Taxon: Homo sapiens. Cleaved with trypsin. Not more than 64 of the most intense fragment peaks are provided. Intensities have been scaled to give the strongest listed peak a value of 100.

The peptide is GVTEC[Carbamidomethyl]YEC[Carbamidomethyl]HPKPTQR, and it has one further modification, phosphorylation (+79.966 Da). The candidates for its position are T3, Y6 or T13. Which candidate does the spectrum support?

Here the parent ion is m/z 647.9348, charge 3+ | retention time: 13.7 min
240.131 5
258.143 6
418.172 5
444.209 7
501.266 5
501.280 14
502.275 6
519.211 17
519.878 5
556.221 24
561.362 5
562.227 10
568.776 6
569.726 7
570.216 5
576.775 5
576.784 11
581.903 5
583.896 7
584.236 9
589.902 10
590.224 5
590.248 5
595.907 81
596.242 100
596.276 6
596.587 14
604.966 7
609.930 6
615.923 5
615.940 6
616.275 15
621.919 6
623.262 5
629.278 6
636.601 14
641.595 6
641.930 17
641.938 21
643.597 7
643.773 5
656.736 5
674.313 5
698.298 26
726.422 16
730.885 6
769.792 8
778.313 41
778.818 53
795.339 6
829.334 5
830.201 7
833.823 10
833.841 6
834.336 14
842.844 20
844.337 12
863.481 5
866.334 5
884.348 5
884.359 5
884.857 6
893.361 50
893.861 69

y10^2+ at 698.298, y11^2+ at 778.313 and y12^2+ at 842.844: consistent with Y6, not with T3. y4 at 501.280, y9^2+ at 576.784 and y6 at 726.422 can be matched with the modification on Y6, but not with it on T13. The modified site is Y6, giving GVTEC[Carbamidomethyl]Y[Phospho]EC[Carbamidomethyl]HPKPTQR.

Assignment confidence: very strong, 99%
Assignments: 501.280 is y4, 726.422 is y6, 863.481 is y7, 576.784 is y9^2+, 698.298 is y10^2+, 778.313 is y11^2+, 842.844 is y12^2+, 562.227 is y12^3+, 893.361 is y13^2+, 595.907 is y13^3+, 258.143 is b3, 769.792 is b12^2+, 884.348 is b14^2+, 833.823 is y12-H2O^2+, 834.336 is y12-NH3^2+, 884.857 is y13-NH3^2+, 240.131 is b3-H2O, 641.930 is p-H2O^3+, 596.242 is y13^3+ isotope, 778.818 is y11^2+ isotope, 893.861 is y13^2+ isotope